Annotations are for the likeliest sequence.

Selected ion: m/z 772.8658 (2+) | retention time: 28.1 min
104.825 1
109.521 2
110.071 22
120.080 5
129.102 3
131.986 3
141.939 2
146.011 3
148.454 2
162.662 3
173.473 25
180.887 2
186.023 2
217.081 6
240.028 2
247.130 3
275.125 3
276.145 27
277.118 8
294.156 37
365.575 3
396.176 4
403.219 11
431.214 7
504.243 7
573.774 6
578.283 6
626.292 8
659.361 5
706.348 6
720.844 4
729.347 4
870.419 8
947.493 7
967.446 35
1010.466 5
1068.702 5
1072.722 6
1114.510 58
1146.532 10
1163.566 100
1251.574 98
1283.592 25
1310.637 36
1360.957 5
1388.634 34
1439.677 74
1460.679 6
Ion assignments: 110.071: immonium H | 120.080: immonium F | 129.102: a2 | 217.081: y2-H2O | 247.130: HH-CO internal | 275.125: HH internal | 276.145: b3-H2O | 277.118: EF internal | 294.156: b3 | 403.219: b7++ | 431.214: b4 | 573.774: b11-NH3++ | 578.283: b5 | 626.292: y11++ | 947.493: b9 | 967.446: y9 | 1114.510: y10 | 1146.532: b11-NH3 | 1163.566: b11 | 1251.574: y11 | 1310.637: b12 | 1388.634: y12 | 1439.677: b13
Possible peptides:
  GVHHFARAASEFES [99%]
Formula: C68H97N21O21
Calculated mass: 1543.7168 Da
Explained intensity: 81%
Cleavages seen: 9 of 13
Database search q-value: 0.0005
Neutral mass: 1543.717 Da
Order not fixed by the main ion series: G1-V2, A6-R7, S10-E11

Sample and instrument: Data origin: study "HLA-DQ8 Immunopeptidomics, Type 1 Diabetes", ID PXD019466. Species sampled: Homo sapiens. Cells lysed, HLA-DQ purified with anti-DQ antibody (SPV-L3), peptides eluted with acetic acid, RP-HPLC fractionated, concatenated fractions analysed by nanoLC on Orbitrap Fusion, data-dependent acquisition. Proteolytic digestion was not part of the sample preparation. The instrument used was Orbitrap Fusion.